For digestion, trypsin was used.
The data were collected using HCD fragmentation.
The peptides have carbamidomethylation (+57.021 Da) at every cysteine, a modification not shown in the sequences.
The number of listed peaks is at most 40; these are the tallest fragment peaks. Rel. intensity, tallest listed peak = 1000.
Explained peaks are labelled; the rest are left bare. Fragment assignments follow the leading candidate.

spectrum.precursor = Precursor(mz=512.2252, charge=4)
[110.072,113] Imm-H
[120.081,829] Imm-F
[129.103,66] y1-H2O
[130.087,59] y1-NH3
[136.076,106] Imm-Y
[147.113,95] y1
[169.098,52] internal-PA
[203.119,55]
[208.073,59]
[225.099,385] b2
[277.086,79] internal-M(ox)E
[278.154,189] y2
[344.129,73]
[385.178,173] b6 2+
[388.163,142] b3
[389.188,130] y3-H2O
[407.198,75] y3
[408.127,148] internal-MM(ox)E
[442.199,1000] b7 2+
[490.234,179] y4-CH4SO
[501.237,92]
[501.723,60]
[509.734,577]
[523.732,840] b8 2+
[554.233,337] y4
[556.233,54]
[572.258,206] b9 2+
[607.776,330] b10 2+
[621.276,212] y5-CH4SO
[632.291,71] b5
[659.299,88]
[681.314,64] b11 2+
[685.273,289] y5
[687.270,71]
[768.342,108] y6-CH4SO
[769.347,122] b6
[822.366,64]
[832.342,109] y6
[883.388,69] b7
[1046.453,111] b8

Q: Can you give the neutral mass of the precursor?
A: That works out to 2044.872 Da: (m/z − 1.00728) × 4.

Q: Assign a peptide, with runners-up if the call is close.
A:
* SHYLMHNYPAFMM(ox)EMK (95%)

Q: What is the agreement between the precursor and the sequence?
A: The error is +2.4 ppm relative to the theoretical m/z of 512.2240.

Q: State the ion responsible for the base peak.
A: The ion b7 2+ accounts for m/z 442.199: the first 7 residues (SHYLMHN), charge 2+.

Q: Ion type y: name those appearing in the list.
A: y1, y2, y3, y4, y5 and y6.

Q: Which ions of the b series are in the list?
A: b2, b3, b5, b6, b7, b8, b9, b10 and b11.